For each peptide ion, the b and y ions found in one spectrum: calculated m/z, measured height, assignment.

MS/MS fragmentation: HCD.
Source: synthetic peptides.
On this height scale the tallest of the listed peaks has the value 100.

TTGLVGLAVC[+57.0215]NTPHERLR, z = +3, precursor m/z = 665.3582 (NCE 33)
175.12 ... 2 <y1>
203.10 ... 11 <b2>
260.12 ... 11 <b3>
288.20 ... 1 <y2>
373.21 ... 7 <b4>
404.23 ... 1 <y6(2+)>
444.30 ... 3 <y3>
454.76 ... 1 <y7(2+)>
472.28 ... 2 <b5>
511.78 ... 1 <y8(2+)>
591.79 ... 4 <y9(2+)>
641.33 ... 6 <y10(2+)>
676.85 ... 20 <y11(2+)>
733.39 ... 15 <y12(2+)>
761.90 ... 100 <y13(2+)>
807.46 ... 2 <y6>
811.43 ... 66 <y14(2+)>
867.98 ... 10 <y15(2+)>
896.49 ... 64 <y16(2+)>
947.01 ... 4 <y17(2+)>

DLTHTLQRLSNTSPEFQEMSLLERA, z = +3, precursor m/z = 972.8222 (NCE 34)
229.12 ... 100 <b2>
246.16 ... 49 <y2>
330.17 ... 11 <b3>
375.20 ... 28 <y3>
467.22 ... 22 <b4>
483.26 ... 18 <b8(2+)>
488.28 ... 28 <y4>
568.27 ... 28 <b5>
583.32 ... 14 <b10(2+)>
601.37 ... 20 <y5>
640.34 ... 17 <b11(2+)>
688.40 ... 46 <y6>
734.38 ... 10 <b13(2+)>
819.44 ... 79 <y7>
847.43 ... 11 <b15(2+)>
948.48 ... 60 <y8>

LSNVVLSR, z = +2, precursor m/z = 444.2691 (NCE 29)
175.12 ... 43 <y1>
201.12 ... 49 <b2>
262.15 ... 9 <y2>
315.17 ... 14 <b3>
375.24 ... 37 <y3>
414.23 ... 7 <b4>
474.30 ... 100 <y4>
573.37 ... 25 <y5>
687.41 ... 63 <y6>
774.45 ... 58 <y7>

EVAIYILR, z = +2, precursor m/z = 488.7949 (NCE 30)
175.12 ... 12 <y1>
229.12 ... 12 <b2>
282.68 ... 2 <y4(2+)>
288.20 ... 13 <y2>
300.16 ... 10 <b3>
339.22 ... 1 <y5(2+)>
401.29 ... 21 <y3>
413.24 ... 1 <b4>
564.35 ... 100 <y4>
677.43 ... 27 <y5>
748.47 ... 61 <y6>

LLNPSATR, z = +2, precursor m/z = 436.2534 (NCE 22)
175.12 ... 1 <y1>
227.18 ... 51 <b2>
266.15 ... 10 <y5(2+)>
276.17 ... 1 <y2>
323.17 ... 39 <y6(2+)>
341.22 ... 27 <b3>
347.20 ... 1 <y3>
379.71 ... 4 <y7(2+)>
434.24 ... 5 <y4>
438.27 ... 1 <b4>
525.30 ... 1 <b5>
531.29 ... 89 <y5>
645.33 ... 100 <y6>
758.42 ... 7 <y7>